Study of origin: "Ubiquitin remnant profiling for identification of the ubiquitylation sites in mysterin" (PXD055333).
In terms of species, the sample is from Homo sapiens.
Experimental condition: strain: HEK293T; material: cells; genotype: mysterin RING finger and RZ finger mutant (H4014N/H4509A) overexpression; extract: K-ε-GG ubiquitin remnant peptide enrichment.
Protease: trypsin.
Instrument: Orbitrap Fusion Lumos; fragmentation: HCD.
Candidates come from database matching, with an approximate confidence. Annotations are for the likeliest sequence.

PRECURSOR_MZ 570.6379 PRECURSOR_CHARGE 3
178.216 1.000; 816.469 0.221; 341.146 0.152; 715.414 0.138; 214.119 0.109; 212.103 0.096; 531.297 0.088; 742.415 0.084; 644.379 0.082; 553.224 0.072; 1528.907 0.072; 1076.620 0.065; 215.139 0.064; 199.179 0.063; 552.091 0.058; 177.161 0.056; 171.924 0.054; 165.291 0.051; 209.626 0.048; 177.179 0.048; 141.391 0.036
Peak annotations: y6 = 816.469, y5 = 715.414, b2 = 214.119, y3 = 531.297, y4 = 644.379, y8 = 1076.620
Hits:
  VNFGTDFLTAIK(+114.04)NR (prob. 0.90)
Elemental formula: C76H120N22O23; Calculated mass: 1708.8897 Da; Precursor error: +1.3 ppm; Explained intensity: 26%; Cleavages seen: 6 of 13; Organism: Homo sapiens; Measured neutral mass: 1708.892 Da; Order not shown by the fragments: V1-N2, F3-D6, F7-L8, K12-R14